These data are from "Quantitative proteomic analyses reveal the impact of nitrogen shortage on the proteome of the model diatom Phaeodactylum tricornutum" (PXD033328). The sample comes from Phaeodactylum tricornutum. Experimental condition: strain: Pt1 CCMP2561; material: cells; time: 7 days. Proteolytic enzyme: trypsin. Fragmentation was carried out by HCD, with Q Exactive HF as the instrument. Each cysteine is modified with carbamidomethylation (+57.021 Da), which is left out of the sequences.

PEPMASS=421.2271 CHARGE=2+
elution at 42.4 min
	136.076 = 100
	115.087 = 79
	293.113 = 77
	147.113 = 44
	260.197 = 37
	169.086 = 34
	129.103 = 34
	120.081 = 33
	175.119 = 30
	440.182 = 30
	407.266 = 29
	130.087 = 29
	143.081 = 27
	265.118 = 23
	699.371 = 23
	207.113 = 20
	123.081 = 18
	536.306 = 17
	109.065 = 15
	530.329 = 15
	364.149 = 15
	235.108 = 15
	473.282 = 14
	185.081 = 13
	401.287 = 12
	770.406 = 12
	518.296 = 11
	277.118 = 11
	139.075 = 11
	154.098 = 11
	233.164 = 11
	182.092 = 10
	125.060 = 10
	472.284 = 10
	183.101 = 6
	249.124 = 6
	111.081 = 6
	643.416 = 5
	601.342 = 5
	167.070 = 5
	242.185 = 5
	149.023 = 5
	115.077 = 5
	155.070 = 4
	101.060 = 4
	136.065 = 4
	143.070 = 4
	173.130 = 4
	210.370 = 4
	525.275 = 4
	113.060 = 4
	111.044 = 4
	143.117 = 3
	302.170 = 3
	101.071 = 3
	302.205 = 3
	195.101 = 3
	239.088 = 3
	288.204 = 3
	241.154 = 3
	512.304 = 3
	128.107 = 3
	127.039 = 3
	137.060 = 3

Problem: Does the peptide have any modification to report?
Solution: No, nothing to report.

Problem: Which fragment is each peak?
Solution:
147.113  y1
260.197  y2
407.266  y3
536.306  y4
699.371  y5
770.406  y6
143.081  b2
129.103  y1-H2O
130.087  y1-NH3
242.185  y2-H2O
518.296  y4-H2O
115.087  a2
207.113  int. AY-CO
235.108  int. AY
249.124  int. EF-CO
265.118  int. YE-CO
277.118  int. EF
293.113  int. YE
364.149  int. AYE
440.182  int. YEF
120.081  imm F
136.076  imm Y

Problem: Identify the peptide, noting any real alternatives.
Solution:
  AAYEFLK	99%

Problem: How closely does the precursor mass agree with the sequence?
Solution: Against the calculated m/z of 421.2264, the error is +1.8 ppm.

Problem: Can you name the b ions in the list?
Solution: b2.

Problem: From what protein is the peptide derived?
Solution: Dienelactone hydrolase domain-containing protein (PTTT1_LOCUS6257, A0A8J9TEI9), residues 21 to 27.

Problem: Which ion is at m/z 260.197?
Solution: mz=260.197; ion=y2; description=the last 2 residues (LK), charge 1+